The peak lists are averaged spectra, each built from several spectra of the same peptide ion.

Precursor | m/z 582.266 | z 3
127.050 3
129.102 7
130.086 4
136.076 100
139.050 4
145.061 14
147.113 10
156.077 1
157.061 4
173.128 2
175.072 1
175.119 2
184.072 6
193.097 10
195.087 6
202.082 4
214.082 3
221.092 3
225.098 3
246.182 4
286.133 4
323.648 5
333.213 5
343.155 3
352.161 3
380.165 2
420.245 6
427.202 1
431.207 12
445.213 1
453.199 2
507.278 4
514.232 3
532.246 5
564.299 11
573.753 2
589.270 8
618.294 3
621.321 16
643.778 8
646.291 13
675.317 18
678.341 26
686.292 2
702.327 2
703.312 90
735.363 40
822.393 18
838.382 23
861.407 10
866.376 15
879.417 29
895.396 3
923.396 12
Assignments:
internal GS-H2O: 127.05
y1-H2O: 129.10
y1-NH3: 130.09
internal GS: 145.06
y1: 147.11
internal SS-H2O: 157.06
internal SS: 175.07
internal GGS-H2O: 184.07
internal GY-CO: 193.10
internal GGS: 202.08
internal GY: 221.09
y2: 246.18
b7-H2O++: 286.13
b8++: 323.65
y3: 333.21
b9-H2O++: 343.16
b9++: 352.16
y4: 420.25
b5-H2O: 427.20
y11-H2O++: 431.21
b5: 445.21
b11-H2O++: 453.20
y5: 507.28
b6-H2O: 514.23
b6: 532.25
y6: 564.30
b7: 589.27
a8: 618.29
y7: 621.32
b8: 646.29
a9: 675.32
y8: 678.34
b9-NH3: 686.29
b9: 703.31
y9: 735.36
y10: 822.39
a10: 838.38
y11-H2O: 861.41
b10: 866.38
y11: 879.42
a11: 895.40
b11: 923.40
Best candidate: RGGSSSGGGYGSGGGGSSSVK
Probability: 99%
Could also be: none
Chemical formula: C67H109N25O30
Explained intensity: 77%
Stretches of unproven order: R1-S5

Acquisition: This sample is of Homo sapiens origin. The experiment used HCD for fragmentation.